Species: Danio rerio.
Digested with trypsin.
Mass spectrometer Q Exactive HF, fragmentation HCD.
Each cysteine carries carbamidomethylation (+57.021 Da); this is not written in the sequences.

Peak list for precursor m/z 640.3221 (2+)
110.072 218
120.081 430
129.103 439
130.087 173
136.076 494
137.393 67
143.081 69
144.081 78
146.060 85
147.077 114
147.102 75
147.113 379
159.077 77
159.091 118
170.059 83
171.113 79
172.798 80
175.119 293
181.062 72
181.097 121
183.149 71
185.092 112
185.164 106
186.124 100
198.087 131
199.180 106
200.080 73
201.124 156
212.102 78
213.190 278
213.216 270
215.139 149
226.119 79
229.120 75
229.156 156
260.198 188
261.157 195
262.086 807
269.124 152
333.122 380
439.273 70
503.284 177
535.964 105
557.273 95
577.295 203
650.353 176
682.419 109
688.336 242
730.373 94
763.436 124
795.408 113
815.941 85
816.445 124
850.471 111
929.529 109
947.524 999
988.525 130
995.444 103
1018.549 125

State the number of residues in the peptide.
The peptide has 12 residues.

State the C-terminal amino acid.
The residue is lysine (K).

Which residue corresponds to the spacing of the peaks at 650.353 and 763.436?
The peaks are 113.083 apart, matching leucine or isoleucine (L/I) with residue mass 113.084.

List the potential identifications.
M(ox)NAPSLFGADIK (firm)

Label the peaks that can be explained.
y9	947.524
b2	262.086
y1-H2O	129.103
imm F	120.081
b3	333.122
y1	147.113
y2	260.198
y5	503.284
y6	650.353
y1-NH3	130.087
b3-CH4SO	269.124
b2-CH4SO	198.087
y7	763.436
y8	850.471

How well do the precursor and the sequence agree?
Theory gives m/z 640.3212; the error is then +1.4 ppm.

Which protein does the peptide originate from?
Sucrase-isomaltase, intestinal (si, A0AC58HWA7), residues 121 to 132.

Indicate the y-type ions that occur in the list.
y1, y2, y5, y6, y7, y8 and y9.